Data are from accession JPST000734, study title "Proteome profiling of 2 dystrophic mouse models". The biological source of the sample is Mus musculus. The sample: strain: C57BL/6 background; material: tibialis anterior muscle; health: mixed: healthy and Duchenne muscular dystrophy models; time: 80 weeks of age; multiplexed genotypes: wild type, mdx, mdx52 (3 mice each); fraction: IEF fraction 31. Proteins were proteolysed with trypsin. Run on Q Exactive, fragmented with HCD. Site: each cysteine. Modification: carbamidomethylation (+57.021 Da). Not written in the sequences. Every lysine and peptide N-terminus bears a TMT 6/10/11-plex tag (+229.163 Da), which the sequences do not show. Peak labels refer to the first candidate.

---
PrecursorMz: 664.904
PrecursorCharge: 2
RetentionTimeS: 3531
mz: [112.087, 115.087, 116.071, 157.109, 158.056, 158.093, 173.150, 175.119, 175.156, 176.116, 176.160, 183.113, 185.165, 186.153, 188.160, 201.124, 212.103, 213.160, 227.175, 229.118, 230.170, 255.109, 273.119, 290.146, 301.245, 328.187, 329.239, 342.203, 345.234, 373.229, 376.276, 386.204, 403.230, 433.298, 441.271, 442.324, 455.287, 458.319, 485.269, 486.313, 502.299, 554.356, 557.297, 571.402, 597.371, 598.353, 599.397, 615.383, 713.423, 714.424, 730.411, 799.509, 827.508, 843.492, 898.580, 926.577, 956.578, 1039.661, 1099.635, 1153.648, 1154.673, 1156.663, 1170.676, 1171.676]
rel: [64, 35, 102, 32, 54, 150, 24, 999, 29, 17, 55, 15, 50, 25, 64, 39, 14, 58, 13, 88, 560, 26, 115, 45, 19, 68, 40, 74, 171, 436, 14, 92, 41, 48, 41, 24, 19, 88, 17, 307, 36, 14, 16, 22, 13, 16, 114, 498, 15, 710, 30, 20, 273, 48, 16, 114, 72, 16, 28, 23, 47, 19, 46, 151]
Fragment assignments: 175.119 y1 +R, 290.146 y2 +D, 403.230 y3 +L, 502.299 y4 +V, 615.383 y5 +L, 730.411 y6 +D, 843.492 y7 +I, 956.578 y8 +I, 373.229 b1 +E(+14.02), 486.313 b2 +I, 599.397 b3 +I, 714.424 b4 +D, 827.508 b5 +L, 926.577 b6 +V, 1039.661 b7 +L, 157.109 y1-H2O, 158.093 y1-NH3, 273.119 y2-NH3, 386.204 y3-NH3, 485.269 y4-NH3, 597.371 y5-H2O, 598.353 y5-NH3, 345.234 a1, 458.319 a2, 571.402 a3, 799.509 a5, 898.580 a6, 185.165 int. LV-CO, 201.124 int. ID-CO, 213.160 int. LV, 227.175 int. II, 229.118 int. ID, 328.187 int. DLV, 342.203 int. IID, 441.271 int. IDLV, 455.287 int. IIDL, 112.087 imm(R-NH3), 230.170 whole tag
Candidate: E(+14.02)IIDLVLDR - fairly confident
Modifications: methylation on E1 | Chemical formula: C57[13C]4H106N13[15N]O18 | Monoisotopic mass: 1327.7914 Da | Explained intensity: 85% | Backbone bonds with an ion: 8 of 8 | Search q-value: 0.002